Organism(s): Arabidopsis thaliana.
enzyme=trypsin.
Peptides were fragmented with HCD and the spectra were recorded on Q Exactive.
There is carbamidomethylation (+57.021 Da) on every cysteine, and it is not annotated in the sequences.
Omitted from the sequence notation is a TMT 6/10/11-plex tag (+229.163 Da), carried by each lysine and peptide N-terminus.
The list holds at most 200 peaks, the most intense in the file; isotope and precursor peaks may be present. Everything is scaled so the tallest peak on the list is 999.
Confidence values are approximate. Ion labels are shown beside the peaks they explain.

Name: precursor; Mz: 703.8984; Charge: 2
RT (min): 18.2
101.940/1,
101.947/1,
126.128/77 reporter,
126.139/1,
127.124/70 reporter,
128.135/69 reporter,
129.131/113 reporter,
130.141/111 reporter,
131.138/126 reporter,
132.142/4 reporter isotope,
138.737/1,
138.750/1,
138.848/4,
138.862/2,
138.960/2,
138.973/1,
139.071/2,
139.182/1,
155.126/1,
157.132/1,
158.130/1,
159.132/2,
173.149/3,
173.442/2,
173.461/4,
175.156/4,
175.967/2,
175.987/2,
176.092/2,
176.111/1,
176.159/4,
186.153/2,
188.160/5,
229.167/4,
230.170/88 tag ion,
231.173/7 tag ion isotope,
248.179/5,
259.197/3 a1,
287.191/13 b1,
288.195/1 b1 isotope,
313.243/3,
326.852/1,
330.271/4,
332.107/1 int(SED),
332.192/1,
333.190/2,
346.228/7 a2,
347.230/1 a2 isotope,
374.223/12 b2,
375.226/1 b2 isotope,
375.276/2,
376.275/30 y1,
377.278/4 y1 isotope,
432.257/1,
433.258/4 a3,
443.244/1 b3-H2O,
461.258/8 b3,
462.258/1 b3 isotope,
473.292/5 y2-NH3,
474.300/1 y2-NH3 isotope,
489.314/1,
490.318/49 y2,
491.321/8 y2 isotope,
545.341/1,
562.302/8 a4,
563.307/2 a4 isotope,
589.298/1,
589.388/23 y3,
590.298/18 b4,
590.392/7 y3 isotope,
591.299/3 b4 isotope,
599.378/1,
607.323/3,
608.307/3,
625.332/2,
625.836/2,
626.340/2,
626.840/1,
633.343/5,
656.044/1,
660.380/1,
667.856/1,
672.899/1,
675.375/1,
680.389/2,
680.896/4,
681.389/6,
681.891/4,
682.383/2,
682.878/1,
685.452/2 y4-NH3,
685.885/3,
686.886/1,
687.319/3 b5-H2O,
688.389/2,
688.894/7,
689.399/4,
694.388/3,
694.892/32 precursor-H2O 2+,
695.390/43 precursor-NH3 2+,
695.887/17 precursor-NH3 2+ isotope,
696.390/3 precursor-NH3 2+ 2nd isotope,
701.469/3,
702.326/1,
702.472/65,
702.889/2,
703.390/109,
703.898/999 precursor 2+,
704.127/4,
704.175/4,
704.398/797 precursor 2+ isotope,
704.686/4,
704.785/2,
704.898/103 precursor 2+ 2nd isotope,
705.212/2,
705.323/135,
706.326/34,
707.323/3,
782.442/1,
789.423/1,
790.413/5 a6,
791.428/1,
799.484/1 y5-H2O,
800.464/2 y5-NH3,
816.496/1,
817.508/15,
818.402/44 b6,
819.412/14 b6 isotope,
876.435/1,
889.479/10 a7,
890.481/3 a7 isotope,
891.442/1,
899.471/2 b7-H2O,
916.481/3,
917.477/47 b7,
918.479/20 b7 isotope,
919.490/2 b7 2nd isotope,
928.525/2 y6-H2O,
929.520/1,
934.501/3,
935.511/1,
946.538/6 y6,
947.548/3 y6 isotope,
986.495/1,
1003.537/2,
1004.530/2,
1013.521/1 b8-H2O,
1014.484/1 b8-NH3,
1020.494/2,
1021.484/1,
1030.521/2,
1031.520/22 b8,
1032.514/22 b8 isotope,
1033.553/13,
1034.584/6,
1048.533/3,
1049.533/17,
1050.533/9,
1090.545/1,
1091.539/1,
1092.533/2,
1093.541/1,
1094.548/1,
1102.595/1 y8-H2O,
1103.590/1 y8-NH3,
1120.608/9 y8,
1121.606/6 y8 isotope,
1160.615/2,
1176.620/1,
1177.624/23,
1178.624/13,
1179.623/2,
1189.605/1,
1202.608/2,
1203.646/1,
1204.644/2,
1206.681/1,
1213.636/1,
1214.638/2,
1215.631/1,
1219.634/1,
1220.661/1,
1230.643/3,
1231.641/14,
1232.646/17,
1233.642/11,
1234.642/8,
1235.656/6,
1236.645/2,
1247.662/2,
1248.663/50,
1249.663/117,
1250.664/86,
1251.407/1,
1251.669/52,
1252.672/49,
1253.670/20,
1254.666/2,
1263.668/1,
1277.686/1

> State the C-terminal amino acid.
Lysine [K].

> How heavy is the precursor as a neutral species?
1405.782 Da, obtained as 2 × (m/z − 1.00728).

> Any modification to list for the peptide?
No modifications to list.

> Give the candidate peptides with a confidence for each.
GSSEDLVNK
Confidence: 0.99
Competing matches: -

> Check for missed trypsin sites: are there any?
Missed sites: 0.

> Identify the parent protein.
Ferredoxin--nitrite reductase, chloroplastic (NIR1, Q39161), residues 361 to 369 (shared; other genes: 4).

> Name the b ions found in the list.
b1, b2, b3, b4, b6, b7 and b8.